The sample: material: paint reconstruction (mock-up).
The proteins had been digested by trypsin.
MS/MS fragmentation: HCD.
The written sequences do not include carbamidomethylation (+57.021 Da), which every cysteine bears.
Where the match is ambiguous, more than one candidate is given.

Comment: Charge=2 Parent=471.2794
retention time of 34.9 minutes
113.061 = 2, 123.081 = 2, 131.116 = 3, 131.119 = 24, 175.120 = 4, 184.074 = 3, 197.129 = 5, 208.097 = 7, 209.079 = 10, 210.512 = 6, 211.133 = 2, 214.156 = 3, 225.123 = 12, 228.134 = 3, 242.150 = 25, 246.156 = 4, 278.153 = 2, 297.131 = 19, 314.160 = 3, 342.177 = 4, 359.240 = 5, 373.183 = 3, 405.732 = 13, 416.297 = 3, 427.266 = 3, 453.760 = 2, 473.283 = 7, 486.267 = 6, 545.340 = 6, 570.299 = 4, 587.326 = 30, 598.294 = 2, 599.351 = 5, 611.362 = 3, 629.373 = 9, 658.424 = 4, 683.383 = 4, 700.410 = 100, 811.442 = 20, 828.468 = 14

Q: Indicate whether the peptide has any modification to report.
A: No, none.

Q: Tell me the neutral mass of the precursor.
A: 940.544 Da. Working: subtract the proton mass 1.00728 from the m/z, then multiply by 2.

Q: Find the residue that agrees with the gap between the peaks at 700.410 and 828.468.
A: Peak-to-peak difference 128.058; matches glutamine (Q), residue mass 128.059.

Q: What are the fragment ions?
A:
- y2, 246.16
- y3, 359.24
- y4, 473.28
- y5, 587.33
- y6, 700.41
- y7, 828.47
- b2, 242.15
- y5-17, 570.30
- y6-17, 683.38
- y7-17, 811.44
- b2-17, 225.12
- a2, 214.16
- int. LN, 228.13
- int. LNN, 342.18

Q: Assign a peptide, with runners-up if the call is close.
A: LQLNNLRA (0.99)

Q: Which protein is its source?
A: Ig-like domain-containing protein (A0A8V0XEJ0, Gallus gallus), residues 31 to 38; the same sequence is also encoded elsewhere (other genes: 27).

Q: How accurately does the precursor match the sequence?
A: theoretical_mz=471.2800; error=-1.2 ppm.